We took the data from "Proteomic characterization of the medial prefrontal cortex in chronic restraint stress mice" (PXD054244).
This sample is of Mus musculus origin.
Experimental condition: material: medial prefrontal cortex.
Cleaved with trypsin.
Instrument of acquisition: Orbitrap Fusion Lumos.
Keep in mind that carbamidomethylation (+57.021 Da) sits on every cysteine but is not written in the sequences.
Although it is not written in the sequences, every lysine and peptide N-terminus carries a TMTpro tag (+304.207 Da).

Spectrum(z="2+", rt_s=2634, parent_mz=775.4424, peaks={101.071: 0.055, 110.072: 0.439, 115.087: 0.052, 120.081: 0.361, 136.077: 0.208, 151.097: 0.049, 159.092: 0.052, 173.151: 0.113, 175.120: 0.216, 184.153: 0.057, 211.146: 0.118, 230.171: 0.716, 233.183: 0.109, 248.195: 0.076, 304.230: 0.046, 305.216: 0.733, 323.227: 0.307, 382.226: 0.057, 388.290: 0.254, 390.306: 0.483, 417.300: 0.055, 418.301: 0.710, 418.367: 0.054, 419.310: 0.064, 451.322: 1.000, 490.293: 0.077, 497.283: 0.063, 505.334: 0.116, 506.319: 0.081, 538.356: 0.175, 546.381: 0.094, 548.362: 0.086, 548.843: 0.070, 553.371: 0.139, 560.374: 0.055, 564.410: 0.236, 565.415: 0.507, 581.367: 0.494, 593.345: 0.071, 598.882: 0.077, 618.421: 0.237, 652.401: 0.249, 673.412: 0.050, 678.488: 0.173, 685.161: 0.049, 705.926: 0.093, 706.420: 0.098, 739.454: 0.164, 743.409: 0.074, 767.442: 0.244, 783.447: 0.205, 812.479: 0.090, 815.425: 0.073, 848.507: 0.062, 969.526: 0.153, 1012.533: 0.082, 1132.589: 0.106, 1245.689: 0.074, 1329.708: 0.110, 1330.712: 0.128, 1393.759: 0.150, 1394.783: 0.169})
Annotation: 451.322 y1; 538.356 y2; 652.401 y3; 783.447 y4; 969.526 y5; 1132.589 y6; 418.301 b1; 581.367 b2; 767.442 b3; 1012.533 b5; 390.306 a1; 553.371 a2; 739.454 a3; 136.077 Imm-Y; 159.092 Imm-W; 305.216 tag ion
Ranked matches:
1. IYWMNSK (0.99)
Theoretical neutral mass: 1548.8620 Da; Precursor mass error: +5.3 ppm; Share of listed intensity explained: 45%; Bonds covered: 6 of 6; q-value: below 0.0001